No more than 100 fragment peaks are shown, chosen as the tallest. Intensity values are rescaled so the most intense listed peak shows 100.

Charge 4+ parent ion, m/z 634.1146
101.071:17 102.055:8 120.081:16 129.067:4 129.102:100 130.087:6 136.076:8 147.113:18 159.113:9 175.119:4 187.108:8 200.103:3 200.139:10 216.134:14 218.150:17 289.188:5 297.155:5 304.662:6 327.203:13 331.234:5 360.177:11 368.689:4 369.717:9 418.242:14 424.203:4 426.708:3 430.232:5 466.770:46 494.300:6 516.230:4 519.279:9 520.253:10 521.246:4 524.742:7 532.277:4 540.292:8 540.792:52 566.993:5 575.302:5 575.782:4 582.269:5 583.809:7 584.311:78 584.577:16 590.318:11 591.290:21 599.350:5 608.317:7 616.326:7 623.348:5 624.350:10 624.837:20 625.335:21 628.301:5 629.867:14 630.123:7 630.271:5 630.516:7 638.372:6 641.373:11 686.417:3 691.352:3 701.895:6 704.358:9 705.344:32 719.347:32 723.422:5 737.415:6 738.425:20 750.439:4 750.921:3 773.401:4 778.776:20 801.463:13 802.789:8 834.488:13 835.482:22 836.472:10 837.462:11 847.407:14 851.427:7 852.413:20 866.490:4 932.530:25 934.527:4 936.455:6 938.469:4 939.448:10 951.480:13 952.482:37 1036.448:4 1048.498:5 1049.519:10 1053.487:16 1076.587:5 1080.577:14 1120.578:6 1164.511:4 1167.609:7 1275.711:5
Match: KAPAQQNKPAQLPTKPPPPAQAVR
Confidence in the match: 0.99
Alternatives: n/a
Modified residues: none
Molecular formula: C113H189N35O31
Theoretical neutral mass: 2532.4289 Da
Mass error: +0.2 ppm
Cleavages seen: 12 of 23
Residues whose order the peaks leave open: K1-A2, P3-Q6, N7-K8, P9-A10, P13-T14, P19-V23
Fragment annotation:
101.071 imm. Q
175.119 y1
200.139 b2
297.155 internal PAQ
327.203 internal PTK
369.717 y7(2+)
418.242 y8(2+)
466.770 y9(2+)
566.993 b16(3+)
599.350 b17(3+)
624.350 b6
629.867 y12(2+)
638.372 b12(2+)
641.373 y6
686.417 y13(2+)
737.415 b14(2+)
738.425 y7
750.439 y14(2+)
778.776 y22(3+)
801.463 b15(2+)
834.488 y16(2+)
835.482 y8
866.490 b8
932.530 y9
1275.711 b12
Probably mixed in: VSKDNVEYLAK, charge 2, m/z 633.34; its peaks: y1 147.113, b2 187.108, y2 218.150, y3 331.234, b4 430.232, y4 494.300, y8 951.480

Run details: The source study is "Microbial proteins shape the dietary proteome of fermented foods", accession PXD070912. Conditions of this sample: material: tempeh; extract: SDS lysate, S-Trap tryptic peptides. Proteins were cut into peptides with trypsin. How were the spectra acquired? On Orbitrap Exploris 480, using HCD.